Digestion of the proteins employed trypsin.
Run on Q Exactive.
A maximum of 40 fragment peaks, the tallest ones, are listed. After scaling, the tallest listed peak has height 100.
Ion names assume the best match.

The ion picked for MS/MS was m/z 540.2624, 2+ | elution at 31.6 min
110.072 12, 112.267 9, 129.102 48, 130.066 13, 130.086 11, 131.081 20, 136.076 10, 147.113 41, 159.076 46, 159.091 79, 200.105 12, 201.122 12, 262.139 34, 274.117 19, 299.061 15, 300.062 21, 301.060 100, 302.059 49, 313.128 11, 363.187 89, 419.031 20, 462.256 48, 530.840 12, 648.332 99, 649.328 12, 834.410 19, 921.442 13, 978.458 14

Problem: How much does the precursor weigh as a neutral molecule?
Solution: Multiplying (m/z − 1.00728) by 2 gives a neutral mass of 1078.510 Da.

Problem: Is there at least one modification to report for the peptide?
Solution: No, none.

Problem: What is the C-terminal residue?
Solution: Lysine, symbol K.

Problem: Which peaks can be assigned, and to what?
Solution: 147.113 (y1 +K); 262.139 (y2 +D); 363.187 (y3 +T); 462.256 (y4 +V); 648.332 (y5 +W); 834.410 (y6 +W); 921.442 (y7 +S); 978.458 (y8 +G); 159.076 (b2 +TG); 129.102 (y1-H2O); 130.086 (y1-NH3); 131.081 (a2); 201.122 (internal-VT); 274.117 (internal-SW); 159.091 (imm W)

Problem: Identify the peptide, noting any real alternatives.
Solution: TGSWWVTDK
Chance of being right: 99%

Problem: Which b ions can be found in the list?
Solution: b2.